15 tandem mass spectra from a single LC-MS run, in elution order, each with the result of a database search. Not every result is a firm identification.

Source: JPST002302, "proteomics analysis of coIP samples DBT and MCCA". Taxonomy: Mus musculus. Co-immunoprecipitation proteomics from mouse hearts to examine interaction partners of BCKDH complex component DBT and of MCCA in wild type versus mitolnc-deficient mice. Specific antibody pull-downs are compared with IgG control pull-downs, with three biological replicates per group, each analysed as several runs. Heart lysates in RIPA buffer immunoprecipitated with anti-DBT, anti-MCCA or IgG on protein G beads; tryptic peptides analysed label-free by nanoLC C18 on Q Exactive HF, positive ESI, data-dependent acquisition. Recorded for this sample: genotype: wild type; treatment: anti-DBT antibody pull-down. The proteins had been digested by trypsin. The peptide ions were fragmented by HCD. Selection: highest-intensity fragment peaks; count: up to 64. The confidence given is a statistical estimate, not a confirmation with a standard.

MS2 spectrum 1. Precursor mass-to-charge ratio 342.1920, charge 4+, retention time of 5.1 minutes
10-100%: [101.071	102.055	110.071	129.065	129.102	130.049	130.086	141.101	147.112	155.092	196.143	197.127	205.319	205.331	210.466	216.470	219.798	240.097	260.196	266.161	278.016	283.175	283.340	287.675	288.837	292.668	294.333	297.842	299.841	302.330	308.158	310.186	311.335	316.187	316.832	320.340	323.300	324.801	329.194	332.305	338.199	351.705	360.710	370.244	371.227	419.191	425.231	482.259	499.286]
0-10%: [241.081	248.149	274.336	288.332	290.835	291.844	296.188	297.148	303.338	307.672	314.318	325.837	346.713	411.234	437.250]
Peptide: HKPK(cam)ATEEQLK
Match probability: 65%
Also possible: n/a
Explained peaks:
H immonium 110.071
y1-18 129.102
y1 147.112
E immonium 102.055
y1-17 130.086
y3-17 371.227
y2 260.196
b6-18^2 351.705
b6^2 360.710
b2 266.161
y3-18 370.244
b7^2 425.231
y4-18 499.286
b5^2 310.186
Q immonium 101.071
b2-18 248.149

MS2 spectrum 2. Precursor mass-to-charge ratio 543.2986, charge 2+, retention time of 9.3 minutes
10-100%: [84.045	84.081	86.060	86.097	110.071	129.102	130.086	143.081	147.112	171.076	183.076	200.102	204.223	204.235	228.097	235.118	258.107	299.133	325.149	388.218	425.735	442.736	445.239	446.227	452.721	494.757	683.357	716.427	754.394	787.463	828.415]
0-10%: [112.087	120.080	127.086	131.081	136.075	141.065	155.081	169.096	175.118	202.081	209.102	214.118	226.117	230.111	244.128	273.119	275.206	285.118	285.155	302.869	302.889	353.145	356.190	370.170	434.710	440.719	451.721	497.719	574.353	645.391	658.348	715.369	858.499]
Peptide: (+26)-SNAAAAALDKK
Match probability: 75%
Also possible: n/a
Explained peaks:
b2 228.097
y1-18 129.102
K-17 immonium 84.081
a1 86.060
b3 299.133
L/I immonium 86.097
y1 147.112
y7 716.427
y8 787.463
a2 200.102
y1-17 130.086
int(AAA) 214.118
b4 370.170
y9 858.499
y2 275.206
y6 645.391
b4-17 353.145
y5 574.353
int(AAAA) 285.155

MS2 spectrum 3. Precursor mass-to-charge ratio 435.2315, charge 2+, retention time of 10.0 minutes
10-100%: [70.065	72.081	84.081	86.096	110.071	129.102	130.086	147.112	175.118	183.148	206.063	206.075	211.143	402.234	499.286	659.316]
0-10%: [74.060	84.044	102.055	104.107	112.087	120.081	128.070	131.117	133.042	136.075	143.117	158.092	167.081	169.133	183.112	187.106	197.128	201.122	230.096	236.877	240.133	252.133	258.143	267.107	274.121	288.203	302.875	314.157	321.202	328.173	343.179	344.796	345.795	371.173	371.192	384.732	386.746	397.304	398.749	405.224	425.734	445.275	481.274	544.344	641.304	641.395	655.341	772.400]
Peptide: PLC(cam)PPGTK
Match probability: 99%
Also possible: n/a
Formula: C38H64N10O11S
Theoretical neutral mass: 868.4477 Da
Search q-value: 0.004
Explained peaks:
P immonium 70.065
a2 183.148
y5 499.286
K-17 immonium 84.081
L/I immonium 86.096
y1-18 129.102
b2 211.143
y6 659.316
y1 147.112
y4 402.234
y1-17 130.086
C(cam) immonium 133.042
b3 371.173
y6-18 641.304
y5-18 481.274
y7 772.400
a3 343.179
T immonium 74.060
int(PPG) 252.133
int(LC(cam)) 274.121

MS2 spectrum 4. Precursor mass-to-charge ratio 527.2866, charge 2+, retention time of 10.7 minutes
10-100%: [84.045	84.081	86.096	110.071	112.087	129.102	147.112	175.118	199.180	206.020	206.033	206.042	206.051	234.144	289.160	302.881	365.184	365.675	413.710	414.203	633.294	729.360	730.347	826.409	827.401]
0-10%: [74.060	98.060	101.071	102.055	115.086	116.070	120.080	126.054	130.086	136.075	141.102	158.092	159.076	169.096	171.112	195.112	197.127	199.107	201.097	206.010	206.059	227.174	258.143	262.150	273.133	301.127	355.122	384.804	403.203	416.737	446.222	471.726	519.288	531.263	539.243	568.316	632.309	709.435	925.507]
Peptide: LLPPTQ(deam)NNR
Match probability: 40%
Also possible: LLPPTQN(deam)NR, 30%
The peaks do not settle the modification site.
Explained peaks (first sequence):
y7^2 414.203
L/I immonium 86.096
y2 289.160
y6 730.347
a2 199.180
y6^2 365.675
y1 175.118
y7 827.401
R-17 immonium 112.087
y5 633.294
b2 227.174
int(PPTQ(deam)N) 539.243
y1-17 158.092
y3 403.203
T immonium 74.060

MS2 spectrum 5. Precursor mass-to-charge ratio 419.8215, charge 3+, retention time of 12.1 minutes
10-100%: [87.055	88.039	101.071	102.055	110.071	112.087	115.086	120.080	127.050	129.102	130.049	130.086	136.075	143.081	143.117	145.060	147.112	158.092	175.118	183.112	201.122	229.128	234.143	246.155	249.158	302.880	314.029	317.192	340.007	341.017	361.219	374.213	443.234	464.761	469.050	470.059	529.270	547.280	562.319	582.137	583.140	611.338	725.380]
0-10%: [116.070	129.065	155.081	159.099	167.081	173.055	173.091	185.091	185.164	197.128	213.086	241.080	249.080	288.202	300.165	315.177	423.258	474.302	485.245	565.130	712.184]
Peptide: DGNELEETAAR with an iron(III) ion in place of three protons (+52.911 Da); the site is not settled
Match probability: 90%
Also possible: n/a
Explained peaks:
y3 317.192
y1 175.118
y2 246.155
E immonium 102.055
y1-17 158.092
y2-17 229.128
R-17 immonium 112.087
y5 547.280
b4 469.050
y5-18 529.270
b3 340.007
N immonium 87.055
b5 582.137
y3-17 300.165
y3^2 159.099

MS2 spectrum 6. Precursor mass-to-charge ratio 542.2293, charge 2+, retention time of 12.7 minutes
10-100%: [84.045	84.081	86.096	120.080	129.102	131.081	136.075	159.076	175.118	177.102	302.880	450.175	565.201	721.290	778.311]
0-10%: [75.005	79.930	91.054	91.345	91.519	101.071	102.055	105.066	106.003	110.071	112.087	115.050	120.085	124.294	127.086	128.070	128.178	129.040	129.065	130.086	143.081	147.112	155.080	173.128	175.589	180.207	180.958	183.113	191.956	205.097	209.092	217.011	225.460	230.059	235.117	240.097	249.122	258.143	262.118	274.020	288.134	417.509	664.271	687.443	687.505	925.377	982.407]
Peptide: TGFGGVN(deam)C(cam)DR
Match probability: 99%
Also possible: n/a
Formula: C43H66N14O17S
Theoretical neutral mass: 1082.4451 Da
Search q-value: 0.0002
Explained peaks:
F immonium 120.080
y7 778.311
y4 565.201
y3 450.175
y1 175.118
y6 721.290
b2 159.076
a2 131.081
int(GF-28) 177.102
int(GF) 205.097
int(GFG) 262.118
y5 664.271
y8 925.377
b3-18 288.134
R-17 immonium 112.087
int(GG) 115.050
y9 982.407

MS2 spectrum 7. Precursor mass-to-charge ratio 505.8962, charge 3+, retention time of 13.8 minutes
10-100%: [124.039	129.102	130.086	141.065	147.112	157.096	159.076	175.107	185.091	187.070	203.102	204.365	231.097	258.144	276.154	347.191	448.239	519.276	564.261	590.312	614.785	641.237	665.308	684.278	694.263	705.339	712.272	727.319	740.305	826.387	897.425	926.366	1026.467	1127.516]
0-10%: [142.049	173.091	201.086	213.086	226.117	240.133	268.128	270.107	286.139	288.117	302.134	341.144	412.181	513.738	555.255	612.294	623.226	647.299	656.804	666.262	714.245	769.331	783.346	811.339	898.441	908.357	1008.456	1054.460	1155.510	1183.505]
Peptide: GETTTEAVDAATAEK with a sodium ion in place of a proton (+21.982 Da) (unlocalised)
Match probability: 90%
Also possible: n/a
Explained peaks:
a2 159.076
b2 187.070
y1-17 130.086
y7 705.339
y13^2 665.308
y4 448.239
y1 147.112
y1-18 129.102
y5 519.276
y6 590.312
y3 347.191
y2-18 258.144
int(TT) 203.102
y10 1026.467
y11 1127.516
int(TT-28) 175.107
y11^2 564.261
int(TT-18) 185.091
y12^2 614.785
y2 276.154
b7 712.272
b7-18 694.263
b6 641.237
a7 684.278
b9 926.366
int(ET) 231.097
int(AVD) 286.139
int(AT) 173.091
b6-18 623.226
int(TAE) 302.134
b9-18 908.357
a8 783.346
int(AE) 201.086
b3 288.117
int(ET-18) 213.086
y10^2 513.738
y10-18 1008.456
y11-18^2 555.255
b3-18 270.107
b8 811.339

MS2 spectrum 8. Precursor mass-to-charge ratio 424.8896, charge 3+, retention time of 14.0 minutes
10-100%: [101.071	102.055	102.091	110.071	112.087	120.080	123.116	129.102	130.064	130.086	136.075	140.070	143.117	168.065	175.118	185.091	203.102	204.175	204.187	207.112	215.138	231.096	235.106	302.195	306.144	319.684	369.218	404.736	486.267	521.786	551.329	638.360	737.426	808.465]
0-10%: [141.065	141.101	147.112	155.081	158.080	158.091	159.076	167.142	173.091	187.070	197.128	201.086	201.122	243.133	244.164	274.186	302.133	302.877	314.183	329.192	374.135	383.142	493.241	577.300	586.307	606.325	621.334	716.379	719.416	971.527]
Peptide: TEAYAVSSFK(me)R
Match probability: 85%
Also possible: n/a
Formula: C57H89N15O18
Theoretical neutral mass: 1271.6510 Da
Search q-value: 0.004
Explained peaks:
Y immonium 136.075
a2 203.102
int(AY-28) 207.112
y5 638.360
int(AY) 235.106
y7 808.465
y1 175.118
y6 737.426
b2 231.096
y7^2 404.736
y8^2 486.267
E immonium 102.055
int(AYA) 306.144
y6^2 369.218
y9^2 521.786
F immonium 120.080
y5^2 319.684
y4 551.329
R-17 immonium 112.087
int(EA-28) 173.091
int(EA) 201.086
y1-17 158.091
y10-18^2 577.300
y5-17 621.334
y10^2 586.307
y8 971.527
y6-18 719.416
b3 302.133

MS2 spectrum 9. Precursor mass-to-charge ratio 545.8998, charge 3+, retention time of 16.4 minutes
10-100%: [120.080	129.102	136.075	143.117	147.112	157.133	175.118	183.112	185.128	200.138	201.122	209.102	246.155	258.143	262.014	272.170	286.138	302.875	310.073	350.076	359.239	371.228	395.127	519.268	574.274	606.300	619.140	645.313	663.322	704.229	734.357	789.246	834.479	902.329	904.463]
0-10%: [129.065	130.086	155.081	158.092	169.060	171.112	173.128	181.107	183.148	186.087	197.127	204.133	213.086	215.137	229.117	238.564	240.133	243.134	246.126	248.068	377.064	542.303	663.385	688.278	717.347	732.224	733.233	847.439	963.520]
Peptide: AHNQDLGLAGSC(cam)LAR and an iron(III) ion in place of three protons (+52.911 Da), position not fixed by the fragments
Match probability: 90%
Also possible: n/a
Explained peaks:
y6 663.322
y7 734.357
y1 175.118
b7 789.246
b5 619.140
a6 704.229
y3 359.239
y4 519.268
y5 606.300
b5^2 310.073
y2 246.155
b8 902.329
b2 209.102
int(LG-28) 143.117
y9 904.463
b7^2 395.127
int(LA-28) 157.133
y6-18 645.313
int(LA) 185.128
int(AG) 129.065
y8 847.439
int(LG) 171.112
y1-17 158.092
int(SC(cam)) 248.068
b6 732.224
a2 181.107

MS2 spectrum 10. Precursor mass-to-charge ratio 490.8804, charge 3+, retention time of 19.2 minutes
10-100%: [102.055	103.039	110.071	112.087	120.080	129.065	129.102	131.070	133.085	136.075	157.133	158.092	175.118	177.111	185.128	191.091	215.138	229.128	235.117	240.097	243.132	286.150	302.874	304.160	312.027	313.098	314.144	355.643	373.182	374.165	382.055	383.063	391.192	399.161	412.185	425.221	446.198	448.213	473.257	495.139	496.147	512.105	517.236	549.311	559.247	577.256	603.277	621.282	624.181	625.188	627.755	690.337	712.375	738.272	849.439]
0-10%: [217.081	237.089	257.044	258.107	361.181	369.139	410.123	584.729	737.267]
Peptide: LAEQELIETSER and an iron(III) ion in place of three protons (+52.911 Da), position not fixed by the fragments
Match probability: 90%
Also possible: n/a
Explained peaks:
y1 175.118
a2 157.133
y2 304.160
y3 391.192
b2 185.128
y5 621.282
E immonium 102.055
y2-18 286.150
b5 624.181
b4 495.139
y3-18 373.182
y3-17 374.165
y1-17 158.092
int(AE(fe)Q) 382.055
R-17 immonium 112.087
b6 737.267

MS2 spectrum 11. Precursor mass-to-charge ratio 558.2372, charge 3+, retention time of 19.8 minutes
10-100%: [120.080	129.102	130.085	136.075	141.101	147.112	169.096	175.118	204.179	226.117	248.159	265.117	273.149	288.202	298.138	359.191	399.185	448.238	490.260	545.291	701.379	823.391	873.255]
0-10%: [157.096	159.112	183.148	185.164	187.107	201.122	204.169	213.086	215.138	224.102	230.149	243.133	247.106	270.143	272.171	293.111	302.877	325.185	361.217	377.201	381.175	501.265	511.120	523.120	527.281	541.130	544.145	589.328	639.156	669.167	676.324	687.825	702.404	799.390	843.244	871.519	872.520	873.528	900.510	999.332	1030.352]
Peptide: VSGENEFGVGVPAETK, carrying an iron(III) ion in place of three protons (+52.911 Da) at an undetermined site
Match probability: 90%
Also possible: n/a
Explained peaks:
y5 545.291
y1-18 129.102
y2 248.159
y5^2 273.149
b2-18 169.096
int(PAE) 298.138
F immonium 120.080
y4 448.238
y7 701.379
y3-18 359.191
y1 147.112
int(PAET) 399.185
b3-18 226.117
b8 873.255
y1-17 130.085
y5-18 527.281
y3 377.201
y2-18 230.149
int(GVPA) 325.185
b6 669.167
a2 159.112
b2 187.107
int(GV) 157.096

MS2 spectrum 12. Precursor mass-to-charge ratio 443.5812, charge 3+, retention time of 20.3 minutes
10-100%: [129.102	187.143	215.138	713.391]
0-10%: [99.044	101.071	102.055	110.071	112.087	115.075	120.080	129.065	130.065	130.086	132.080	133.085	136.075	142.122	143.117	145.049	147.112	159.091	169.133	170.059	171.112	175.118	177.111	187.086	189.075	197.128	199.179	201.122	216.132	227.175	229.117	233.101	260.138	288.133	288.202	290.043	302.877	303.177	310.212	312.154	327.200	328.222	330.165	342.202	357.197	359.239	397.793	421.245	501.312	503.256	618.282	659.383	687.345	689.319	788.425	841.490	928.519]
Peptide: ITWSKPN(deam)VNLR
Match probability: 95%
Also possible: n/a
Formula: C60H97N17O17
Theoretical neutral mass: 1327.7248 Da
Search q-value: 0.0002
Explained peaks:
a2 187.143
b2 215.138
b6 713.391
int(PN(deam)V) 312.154
y1 175.118
y8 928.519
W immonium 159.091
y4 501.312
int(TW-28) 260.138
int(SK) 216.132
y2 288.202
b2-18 197.128
int(TW) 288.133
int(VNL) 327.200
y7^2 421.245
R-17 immonium 112.087
int(TWSK) 503.256
y7 841.490
b6^2 357.197

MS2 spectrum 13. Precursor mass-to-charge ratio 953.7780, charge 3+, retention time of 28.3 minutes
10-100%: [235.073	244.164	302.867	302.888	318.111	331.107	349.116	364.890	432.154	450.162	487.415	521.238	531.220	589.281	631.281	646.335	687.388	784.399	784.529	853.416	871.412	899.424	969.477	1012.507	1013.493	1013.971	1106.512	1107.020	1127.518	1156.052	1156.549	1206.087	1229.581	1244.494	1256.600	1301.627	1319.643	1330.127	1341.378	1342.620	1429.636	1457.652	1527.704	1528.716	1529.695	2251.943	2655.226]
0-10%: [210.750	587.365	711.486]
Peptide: NSM(ox)TVVWDRPTVDGGSEIN(deam)GYFLER
Match probability: 90%
Also possible: n/a
Formula: C124H187N33O43S
Theoretical neutral mass: 2858.3181 Da
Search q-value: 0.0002
Explained peaks:
y6 784.399
y7 899.424
y19^2+i 1107.020
y8 1012.507
b4-18 432.154
y12 1342.620
y19^2 1106.512
y20^2 1156.052
b3 349.116
b5-18 531.220
y18^2 1013.493
y13 1457.652
b4 450.162
b3-18 331.107
b6-17 631.281

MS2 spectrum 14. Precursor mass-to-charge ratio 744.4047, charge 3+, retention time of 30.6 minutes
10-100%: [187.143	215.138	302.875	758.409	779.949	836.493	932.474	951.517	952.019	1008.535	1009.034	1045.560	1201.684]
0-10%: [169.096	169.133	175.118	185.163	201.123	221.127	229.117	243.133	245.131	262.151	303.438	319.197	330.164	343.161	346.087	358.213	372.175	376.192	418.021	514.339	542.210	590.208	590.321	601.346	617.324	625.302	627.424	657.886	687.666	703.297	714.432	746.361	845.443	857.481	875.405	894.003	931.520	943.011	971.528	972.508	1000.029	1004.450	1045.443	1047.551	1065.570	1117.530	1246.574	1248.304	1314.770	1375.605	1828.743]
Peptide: TLDN(deam)DIMLIKLSSP(ox)VTLNAR
Match probability: 90%
Also possible: n/a
Formula: C96H167N25O33S
Theoretical neutral mass: 2230.1879 Da
Explained peaks:
a2 187.143
y18^2 1009.034
y17^2+i 952.019
b2 215.138
y14^2 779.949
y15^2 836.493
y17^2 951.517
y11 1201.684
y11^2 601.346
int(DN(deam)D) 346.087
y16^2 894.003
y12^2 657.886
y1 175.118
y13^2 714.432
y12 1314.770
y18-18^2 1000.029
b3 330.164
y19^2 1065.570
int(LD) 229.117
int(LS) 201.123
b5-18 542.210
y17-17^2 943.011
int(IM) 245.131
int(IML) 358.213

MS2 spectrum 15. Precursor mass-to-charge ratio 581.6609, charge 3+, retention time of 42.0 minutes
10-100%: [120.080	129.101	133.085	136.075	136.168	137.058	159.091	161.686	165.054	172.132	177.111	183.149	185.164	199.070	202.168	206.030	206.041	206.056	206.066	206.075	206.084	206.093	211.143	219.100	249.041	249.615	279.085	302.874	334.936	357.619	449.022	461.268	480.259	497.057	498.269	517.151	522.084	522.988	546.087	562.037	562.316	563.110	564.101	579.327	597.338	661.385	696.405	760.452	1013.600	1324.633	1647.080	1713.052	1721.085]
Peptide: (+26)-LAWTVVASEVVTNSLK
Match probability: 85%
Also possible: n/a
Theoretical neutral mass: 1741.9614 Da
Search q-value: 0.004
Explained peaks:
b4-18 480.259
b5-18 579.327
b2 211.143
y6 661.385
y5 562.316
b5 597.338
y7 760.452
b4 498.269
b6 696.405
W immonium 159.091
a2 183.149
y4 461.268
y1-18 129.101